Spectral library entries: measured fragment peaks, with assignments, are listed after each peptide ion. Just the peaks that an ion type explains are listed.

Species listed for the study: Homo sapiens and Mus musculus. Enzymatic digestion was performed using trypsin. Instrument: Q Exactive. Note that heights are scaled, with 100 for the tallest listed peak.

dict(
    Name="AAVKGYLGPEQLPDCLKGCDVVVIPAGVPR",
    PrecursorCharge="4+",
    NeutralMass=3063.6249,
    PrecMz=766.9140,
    ions=[(226.118, 1.9, "int PAG"), (227.102, 2.0, "int PE"), (242.150, 2.2, "b3"), (255.145, 4.4, "y2-NH3"), (272.172, 3.0, "y2"), (298.679, 25.3, "y6 2+"), (316.095, 2.1, "int PDC"), (325.187, 2.4, "int PAGV"), (355.160, 3.1, "int PEQ"), (355.222, 2.4, "y7 2+"), (375.133, 1.7, "int GCDV"), (412.181, 2.3, "int GPEQ"), (428.262, 9.3, "y4"), (429.177, 2.3, "int LPDC"), (462.271, 1.6, "int KGYL"), (493.770, 1.5, "b10 2+"), (499.300, 10.8, "y5"), (557.277, 1.6, "int PDCLK"), (557.799, 3.6, "b11 2+"), (579.331, 1.7, "y6-NH3"), (590.329, 4.1, "b6"), (596.351, 100.0, "y6"), (703.414, 10.9, "b7"), (709.436, 11.2, "y7"), (760.436, 9.0, "b8"), (808.505, 9.9, "y8"), (919.489, 9.1, "y18 2+"), (986.530, 5.9, "b10"), (1030.005, 6.8, "b20 2+"), (1079.538, 6.8, "b21 2+"), (1114.588, 7.5, "b11"), (1129.073, 6.6, "b22 2+"), (1178.606, 3.0, "b23 2+"), (1179.109, 5.1, "b23 2+ 13C"), (1227.672, 11.7, "b12"), (1281.698, 4.0, "y13"), (1439.752, 1.5, "b14"), (1655.844, 3.1, "b16")]
)
Match probability: 99%

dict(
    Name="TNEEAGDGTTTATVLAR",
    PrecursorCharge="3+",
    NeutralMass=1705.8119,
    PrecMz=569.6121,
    ions=[(175.119, 53.1, "y1"), (198.086, 21.4, "b2-H2O"), (199.071, 26.7, "b2-NH3"), (216.097, 58.7, "b2"), (345.138, 22.2, "b3"), (359.240, 55.2, "y3"), (458.309, 45.6, "y4"), (559.356, 89.9, "y5"), (630.393, 100.0, "y6"), (731.443, 75.8, "y7"), (832.490, 27.4, "y8")]
)
Match probability: 99%